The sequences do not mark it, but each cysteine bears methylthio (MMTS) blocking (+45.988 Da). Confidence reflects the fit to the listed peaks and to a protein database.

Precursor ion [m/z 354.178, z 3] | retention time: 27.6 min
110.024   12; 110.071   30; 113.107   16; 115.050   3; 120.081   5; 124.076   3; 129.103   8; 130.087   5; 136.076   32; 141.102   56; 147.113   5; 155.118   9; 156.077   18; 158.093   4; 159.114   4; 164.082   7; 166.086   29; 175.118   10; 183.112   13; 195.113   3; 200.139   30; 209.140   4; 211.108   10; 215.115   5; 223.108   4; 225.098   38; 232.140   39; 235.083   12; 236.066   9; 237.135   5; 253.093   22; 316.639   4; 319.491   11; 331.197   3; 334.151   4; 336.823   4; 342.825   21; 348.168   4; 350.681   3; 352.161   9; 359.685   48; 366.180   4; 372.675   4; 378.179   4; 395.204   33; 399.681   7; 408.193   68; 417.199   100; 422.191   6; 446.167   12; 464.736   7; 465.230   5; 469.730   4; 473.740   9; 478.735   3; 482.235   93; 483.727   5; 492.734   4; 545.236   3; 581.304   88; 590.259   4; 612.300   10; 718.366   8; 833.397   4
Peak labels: {"147.113": "y(1)", "718.366": "y(6)", "359.685": "y(6)++", "833.397": "y(7)", "417.199": "y(7)++", "473.740": "y(8)++", "129.103": "y(1)-H2O", "130.087": "y(1)-NH3", "350.681": "y(6)-H2O++", "408.193": "y(7)-H2O++", "464.736": "y(8)-H2O++", "465.230": "y(8)-NH3++", "211.108": "b(2)-NH3", "200.139": "a(2)", "348.168": "p-H2O+++"}
Candidates, best first:
#1 NLDEEVVDK - 80%
Observed mass: 1059.512 Da

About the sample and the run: Species of origin: Rattus norvegicus. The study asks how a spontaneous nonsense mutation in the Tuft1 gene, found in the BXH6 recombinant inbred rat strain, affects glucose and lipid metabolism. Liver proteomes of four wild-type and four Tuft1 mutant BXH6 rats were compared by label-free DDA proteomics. Sample conditions: strain: BXH6 recombinant inbred; material: liver; genotype: Tuft1 nonsense mutant. Peptides were generated by digestion with trypsin. Fragmentation by HCD; spectra measured on Orbitrap Exploris 480.